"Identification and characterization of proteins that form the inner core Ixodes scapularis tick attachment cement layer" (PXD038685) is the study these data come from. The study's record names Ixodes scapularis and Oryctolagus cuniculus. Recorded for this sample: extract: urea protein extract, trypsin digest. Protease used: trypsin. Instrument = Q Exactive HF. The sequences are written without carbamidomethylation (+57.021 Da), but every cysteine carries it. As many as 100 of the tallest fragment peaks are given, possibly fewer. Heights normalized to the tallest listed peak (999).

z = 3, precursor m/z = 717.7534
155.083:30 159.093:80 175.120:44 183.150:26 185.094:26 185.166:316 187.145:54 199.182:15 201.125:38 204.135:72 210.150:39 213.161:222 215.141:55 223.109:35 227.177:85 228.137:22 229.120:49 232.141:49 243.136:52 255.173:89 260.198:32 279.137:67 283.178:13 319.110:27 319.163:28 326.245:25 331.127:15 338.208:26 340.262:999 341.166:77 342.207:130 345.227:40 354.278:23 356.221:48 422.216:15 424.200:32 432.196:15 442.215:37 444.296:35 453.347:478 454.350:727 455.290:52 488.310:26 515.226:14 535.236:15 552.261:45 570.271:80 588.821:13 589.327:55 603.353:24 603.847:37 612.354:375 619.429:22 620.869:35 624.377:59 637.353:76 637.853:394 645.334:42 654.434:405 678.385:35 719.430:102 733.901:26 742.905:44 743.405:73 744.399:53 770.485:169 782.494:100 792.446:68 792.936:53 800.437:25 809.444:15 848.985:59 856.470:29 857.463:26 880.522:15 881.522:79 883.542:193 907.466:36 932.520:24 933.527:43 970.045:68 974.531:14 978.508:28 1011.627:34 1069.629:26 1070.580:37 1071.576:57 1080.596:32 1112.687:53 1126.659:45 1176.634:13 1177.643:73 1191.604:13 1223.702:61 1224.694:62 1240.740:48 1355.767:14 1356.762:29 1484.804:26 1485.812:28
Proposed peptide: IVELLVEDGATIQPGKDILK (prob. 99%)
Mods: none
Chemical formula: C97H167N23O31
Theoretical neutral mass: 2150.2198 Da
Mass error: +8.6 ppm
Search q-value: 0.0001
Observed mass: 2150.238 Da
Stretches of unproven order: I1-V2, G9-A10, I12-Q13, P14-K16, L19-K20
Annotated peaks: 185.17 a2 | 187.15 y3²⁺ | 213.16 b2 | 260.20 y2 | 283.18 internal PGK | 326.25 internal LLV | 338.21 internal ELL-H2O | 342.21 b3 | 356.22 internal ELL | 455.29 b4 | 488.31 y4 | 612.35 y12-NH3²⁺ | 620.87 y12²⁺ | 624.38 internal PGKDIL | 678.39 y13²⁺ | 733.90 y14-H2O²⁺ | 742.91 y14²⁺ | 743.41 y14²⁺ iso1 | 770.49 y7 | 792.45 y15²⁺ | 848.99 y16²⁺ | 880.52 y8-H2O | 881.52 y8-NH3 | 970.05 y18²⁺ | 1011.63 y9 | 1112.69 y10 | 1223.70 y12-NH3 | 1240.74 y12 | 1355.77 y13 | 1484.80 y14 | 1485.81 y14 iso1